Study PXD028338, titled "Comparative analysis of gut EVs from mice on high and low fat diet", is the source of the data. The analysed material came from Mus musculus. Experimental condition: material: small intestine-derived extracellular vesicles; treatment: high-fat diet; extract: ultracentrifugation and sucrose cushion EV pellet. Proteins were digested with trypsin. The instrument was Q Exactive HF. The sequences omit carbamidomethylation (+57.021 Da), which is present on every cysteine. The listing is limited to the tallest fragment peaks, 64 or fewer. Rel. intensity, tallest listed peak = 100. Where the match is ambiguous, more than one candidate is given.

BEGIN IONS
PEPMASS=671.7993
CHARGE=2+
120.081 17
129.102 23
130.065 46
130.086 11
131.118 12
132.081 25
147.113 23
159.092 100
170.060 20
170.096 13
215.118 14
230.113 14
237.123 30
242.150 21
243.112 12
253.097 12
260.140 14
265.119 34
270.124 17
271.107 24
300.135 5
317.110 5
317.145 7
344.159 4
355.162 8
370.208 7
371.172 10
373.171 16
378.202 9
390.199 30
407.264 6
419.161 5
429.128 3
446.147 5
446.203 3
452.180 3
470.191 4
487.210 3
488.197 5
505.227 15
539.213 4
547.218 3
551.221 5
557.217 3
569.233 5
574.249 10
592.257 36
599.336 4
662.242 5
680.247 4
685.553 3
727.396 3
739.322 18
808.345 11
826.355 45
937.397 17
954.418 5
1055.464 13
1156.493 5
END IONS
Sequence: WTTQSFSDNEK, probability 99%
Formula: C58H83N15O22
Calculated mass: 1341.5837 Da
Mass error: +0.3 ppm
Explained intensity: 55%
Bond coverage: 8 of 10
Protein match: Sucrase-isomaltase, intestinal (Sis, F8VQM5)
Location: 921-931
Species: Mus musculus
Precursor neutral mass: 1341.584 Da
Residues whose order the peaks leave open: W1-T2, N9-E10
Ions assigned:
147.113	y1
390.199	y3
505.227	y4
592.257	y5
739.322	y6
826.355	y7
954.418	y8
1055.464	y9
129.102	y1-H2O
130.086	y1-NH3
373.171	y3-NH3
487.210	y4-H2O
488.197	y4-NH3
574.249	y5-H2O
808.345	y7-H2O
937.397	y8-NH3
270.124	b2-H2O
371.172	b3-H2O
260.140	a2
230.113	TQ internal
317.110	SDN internal
317.145	TQS internal
120.081	Imm-F
159.092	Imm-W